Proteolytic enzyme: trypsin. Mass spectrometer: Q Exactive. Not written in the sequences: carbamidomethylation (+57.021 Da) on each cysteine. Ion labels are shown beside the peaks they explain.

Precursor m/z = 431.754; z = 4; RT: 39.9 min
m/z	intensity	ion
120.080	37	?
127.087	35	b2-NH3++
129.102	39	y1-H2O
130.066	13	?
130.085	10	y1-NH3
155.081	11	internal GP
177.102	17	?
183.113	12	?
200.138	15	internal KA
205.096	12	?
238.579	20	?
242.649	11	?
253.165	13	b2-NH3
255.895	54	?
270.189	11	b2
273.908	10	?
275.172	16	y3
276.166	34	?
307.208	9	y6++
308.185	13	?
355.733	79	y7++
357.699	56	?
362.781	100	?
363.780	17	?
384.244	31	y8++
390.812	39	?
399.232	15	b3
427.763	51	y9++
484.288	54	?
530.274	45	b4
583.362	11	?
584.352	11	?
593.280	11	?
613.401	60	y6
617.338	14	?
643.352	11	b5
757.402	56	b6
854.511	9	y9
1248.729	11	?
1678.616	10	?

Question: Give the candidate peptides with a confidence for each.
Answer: LREMLNISGPPLKAGK
Conf.: 0.99

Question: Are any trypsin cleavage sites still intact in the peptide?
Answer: Uncut after R2 and K13; total 2.

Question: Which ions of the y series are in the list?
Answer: y3, y6, y7, y8 and y9.

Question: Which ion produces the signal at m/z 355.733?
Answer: The peak at m/z 355.733 comes from y7++, that is, the last 7 residues (PPLKAGK), charge 2+.